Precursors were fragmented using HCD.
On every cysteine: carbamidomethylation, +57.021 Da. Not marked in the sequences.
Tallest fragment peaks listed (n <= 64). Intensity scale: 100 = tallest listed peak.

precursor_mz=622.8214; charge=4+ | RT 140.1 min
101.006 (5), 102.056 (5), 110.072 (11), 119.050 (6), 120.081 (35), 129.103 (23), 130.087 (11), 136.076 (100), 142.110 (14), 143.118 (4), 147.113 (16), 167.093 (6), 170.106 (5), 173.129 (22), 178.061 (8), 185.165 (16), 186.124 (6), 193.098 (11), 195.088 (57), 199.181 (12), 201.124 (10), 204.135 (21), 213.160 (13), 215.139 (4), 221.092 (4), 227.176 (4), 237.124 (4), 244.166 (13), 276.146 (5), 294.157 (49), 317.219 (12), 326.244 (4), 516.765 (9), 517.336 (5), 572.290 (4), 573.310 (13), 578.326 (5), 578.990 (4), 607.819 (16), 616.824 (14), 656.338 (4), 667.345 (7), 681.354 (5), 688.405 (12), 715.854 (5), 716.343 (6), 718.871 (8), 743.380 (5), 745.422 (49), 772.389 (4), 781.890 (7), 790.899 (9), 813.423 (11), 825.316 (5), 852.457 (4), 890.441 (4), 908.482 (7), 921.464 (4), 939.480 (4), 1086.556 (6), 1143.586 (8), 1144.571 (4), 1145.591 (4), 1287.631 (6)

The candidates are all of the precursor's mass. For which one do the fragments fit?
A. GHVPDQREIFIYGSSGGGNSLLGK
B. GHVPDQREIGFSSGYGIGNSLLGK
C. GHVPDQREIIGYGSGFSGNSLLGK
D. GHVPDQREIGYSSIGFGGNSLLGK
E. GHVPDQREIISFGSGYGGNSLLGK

Choice E (GHVPDQREIISFGSGYGGNSLLGK). Number of matched b and y ions: 9 for A, 8 for B, 10 for C, 9 for D and 14 for E.

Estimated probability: 0.99
Peak labels:
102.056,immonium E
110.072,immonium H
120.081,immonium F
129.103,y1-H2O+
130.087,y1-NH3+
136.076,immonium Y
147.113,y1+
167.093,a2+
173.129,int. IS-CO
186.124,y2-H2O+
193.098,int. GY-CO
195.088,b2+
199.181,int. II-CO
201.124,int. IS
204.135,y2+
221.092,int. GY
227.176,int. II
276.146,b3-H2O+
294.157,b3+
317.219,y3+
516.765,b9++
517.336,y5+
573.310,b10++
607.819,b11-H2O++
616.824,b11++
681.354,b12-H2O++
688.405,y7+
718.871,b13++
745.422,y8+
772.389,b7-H2O+
781.890,b15-H2O++
790.899,b15++
908.482,y9+